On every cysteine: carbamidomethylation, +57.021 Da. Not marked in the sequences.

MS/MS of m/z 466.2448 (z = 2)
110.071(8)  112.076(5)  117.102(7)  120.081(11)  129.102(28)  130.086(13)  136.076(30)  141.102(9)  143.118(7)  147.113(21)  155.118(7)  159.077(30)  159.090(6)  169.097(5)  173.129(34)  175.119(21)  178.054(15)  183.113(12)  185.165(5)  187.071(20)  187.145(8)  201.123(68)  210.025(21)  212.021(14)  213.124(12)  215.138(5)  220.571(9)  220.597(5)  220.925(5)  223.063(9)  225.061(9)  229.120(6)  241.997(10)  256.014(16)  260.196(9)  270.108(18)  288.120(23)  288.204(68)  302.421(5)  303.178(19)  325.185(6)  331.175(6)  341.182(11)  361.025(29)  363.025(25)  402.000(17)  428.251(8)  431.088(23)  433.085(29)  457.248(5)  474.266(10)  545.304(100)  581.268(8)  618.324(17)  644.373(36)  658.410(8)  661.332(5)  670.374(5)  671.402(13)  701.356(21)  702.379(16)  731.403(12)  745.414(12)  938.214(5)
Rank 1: DATVAADLR
Conf.: confident
Chemical formula: C38H66N12O15
Monoisotopic mass: 930.4771 Da
Bonds covered: 6 of 8
Order not shown by the fragments: D1-A2, A6-D7
Ion assignments: 175.119 y1 +R | 288.204 y2 +L | 474.266 y4 +AD | 545.304 y5 +A | 644.373 y6 +V | 745.414 y7 +T | 187.071 b2 +DA | 288.120 b3 +T | 270.108 b3-H2O | 159.077 a2

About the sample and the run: The digestion used trypsin. Measurements were performed with Orbitrap Fusion as the instrument. Fragments with a clear isotope pattern were recalculated as singly charged ions.